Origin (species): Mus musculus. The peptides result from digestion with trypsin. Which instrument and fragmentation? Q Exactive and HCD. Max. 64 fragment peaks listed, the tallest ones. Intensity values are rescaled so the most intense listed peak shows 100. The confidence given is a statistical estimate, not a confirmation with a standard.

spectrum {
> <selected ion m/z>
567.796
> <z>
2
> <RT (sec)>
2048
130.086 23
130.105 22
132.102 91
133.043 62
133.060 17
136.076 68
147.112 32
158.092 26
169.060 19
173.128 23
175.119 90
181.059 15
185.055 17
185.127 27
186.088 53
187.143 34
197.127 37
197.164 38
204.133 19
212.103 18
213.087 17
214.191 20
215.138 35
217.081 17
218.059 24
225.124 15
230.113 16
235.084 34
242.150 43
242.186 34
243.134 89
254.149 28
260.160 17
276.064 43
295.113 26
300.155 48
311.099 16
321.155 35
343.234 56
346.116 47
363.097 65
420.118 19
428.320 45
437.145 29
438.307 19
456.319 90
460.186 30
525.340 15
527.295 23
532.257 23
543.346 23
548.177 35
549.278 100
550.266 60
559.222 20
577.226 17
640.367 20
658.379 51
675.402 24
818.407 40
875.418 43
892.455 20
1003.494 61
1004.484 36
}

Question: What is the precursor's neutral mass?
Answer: Taking the proton mass 1.00728 off the m/z and then multiplying by 2 gives 1133.577 Da.

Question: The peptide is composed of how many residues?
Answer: 10 residues.

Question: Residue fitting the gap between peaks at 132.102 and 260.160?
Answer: The gap amounts to 128.058; the matching residue is glutamine (Q) at residue mass 128.059.

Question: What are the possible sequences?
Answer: KITISDC[Carbamidomethyl]GQL (confidence 99%)

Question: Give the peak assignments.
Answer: 132.102 -> y1+, 260.160 -> y2+, 242.186 -> b2+, 343.234 -> b3+, 456.319 -> b4+, 543.346 -> b5+, 658.379 -> b6+, 818.407 -> b7+, 875.418 -> b8+, 1003.494 -> b9+, 242.150 -> y2-H2O+, 243.134 -> y2-NH3+, 300.155 -> y3-NH3+, 460.186 -> y4-NH3+, 438.307 -> b4-H2O+, 525.340 -> b5-H2O+, 640.367 -> b6-H2O+, 214.191 -> a2+, 428.320 -> a4+, 346.116 -> internal-C[Carbamidomethyl]GQ, 363.097 -> internal-SDC[Carbamidomethyl], 420.118 -> internal-SDC[Carbamidomethyl]G, 133.043 -> immonium C(cam)

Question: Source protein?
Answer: Peptidyl-prolyl cis-trans isomerase A (Ppia, P17742), residues 155 to 164.

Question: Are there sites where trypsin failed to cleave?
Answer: missed=1; after K1.

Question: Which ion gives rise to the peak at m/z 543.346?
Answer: m/z 543.346 is b5+: the first 5 residues (KITIS), charge 1+.

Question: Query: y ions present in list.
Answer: y1 and y2.